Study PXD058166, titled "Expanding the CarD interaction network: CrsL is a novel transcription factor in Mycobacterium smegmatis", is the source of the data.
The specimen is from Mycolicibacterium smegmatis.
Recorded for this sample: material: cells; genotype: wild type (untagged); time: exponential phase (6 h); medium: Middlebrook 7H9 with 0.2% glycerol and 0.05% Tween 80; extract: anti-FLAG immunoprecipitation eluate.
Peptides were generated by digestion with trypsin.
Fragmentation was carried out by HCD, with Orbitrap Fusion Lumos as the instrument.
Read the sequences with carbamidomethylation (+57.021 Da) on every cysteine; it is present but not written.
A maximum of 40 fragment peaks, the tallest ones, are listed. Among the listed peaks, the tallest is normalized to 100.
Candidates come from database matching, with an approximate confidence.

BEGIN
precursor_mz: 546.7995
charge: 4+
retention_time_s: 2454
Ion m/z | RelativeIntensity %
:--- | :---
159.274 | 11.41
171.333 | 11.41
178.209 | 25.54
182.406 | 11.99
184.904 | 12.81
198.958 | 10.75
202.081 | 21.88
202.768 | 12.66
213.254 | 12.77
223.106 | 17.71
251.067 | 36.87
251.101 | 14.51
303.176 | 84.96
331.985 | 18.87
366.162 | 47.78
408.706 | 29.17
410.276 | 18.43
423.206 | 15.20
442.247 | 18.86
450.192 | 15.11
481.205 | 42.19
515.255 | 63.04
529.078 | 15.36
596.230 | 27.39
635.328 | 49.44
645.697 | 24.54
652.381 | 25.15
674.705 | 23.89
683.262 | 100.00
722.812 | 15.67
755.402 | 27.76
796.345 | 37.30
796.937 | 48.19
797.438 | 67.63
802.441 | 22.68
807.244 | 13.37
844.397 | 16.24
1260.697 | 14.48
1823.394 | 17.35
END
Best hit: YSNVKPLLGEAIRLDPDQR - 90%
Modifications: none
Bond coverage: 6 of 18
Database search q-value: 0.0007
Neutral mass: 2183.169 Da
Interpreted peaks: 303.176 y2+, 797.438 y14++ M+1, 515.255 y4+, 635.328 y11++, 796.937 y14++, 802.441 b7+, 223.106 a2+, 251.101 b2+